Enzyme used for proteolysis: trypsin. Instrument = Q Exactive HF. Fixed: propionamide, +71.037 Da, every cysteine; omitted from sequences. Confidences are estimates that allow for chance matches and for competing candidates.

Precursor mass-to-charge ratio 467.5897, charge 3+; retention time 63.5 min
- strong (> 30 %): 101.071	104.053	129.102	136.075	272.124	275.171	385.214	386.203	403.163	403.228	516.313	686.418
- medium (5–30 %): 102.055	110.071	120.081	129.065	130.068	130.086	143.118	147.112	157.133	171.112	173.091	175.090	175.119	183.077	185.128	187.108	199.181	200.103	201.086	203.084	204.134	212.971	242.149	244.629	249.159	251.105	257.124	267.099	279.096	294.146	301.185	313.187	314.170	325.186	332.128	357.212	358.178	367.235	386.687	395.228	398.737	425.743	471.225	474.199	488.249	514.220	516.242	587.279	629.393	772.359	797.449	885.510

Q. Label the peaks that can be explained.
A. y(1) at 147.11; y(2) at 204.13; y(3) at 275.17; y(4) at 403.23; y(5) at 516.31; y(6) at 629.39; y(7) at 686.42; y(9) at 885.51; b(2) at 203.08; b(3) at 332.13; b(4) at 403.16; b(5) at 516.24; b(6) at 587.28; b(8) at 772.36; y(1)-18 at 129.10; y(1)-17 at 130.09; y(2)-17 at 187.11; y(4)-17 at 386.20; y(8)-17 at 797.45; a(2) at 175.09; a(5) at 488.25; int. AG at 129.07; int. GL-28 at 143.12; int. AI-28 at 157.13; int. GL at 171.11; int. AE-28 at 173.09; int. AE-18 at 183.08; int. AI at 185.13; int. AQ at 200.10; int. AE at 201.09; int. IQ at 242.15; int. AQG at 257.12; int. AEA at 272.12; int. IAQ at 313.19; int. EAI at 314.17; Imm-Q at 101.07; Imm-E at 102.06; Imm-M at 104.05

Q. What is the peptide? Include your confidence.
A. MAEAIAQGLIQAGK (high)

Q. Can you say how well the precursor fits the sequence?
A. The calculated m/z equals 467.5904; accordingly, the error equals -1.5 ppm.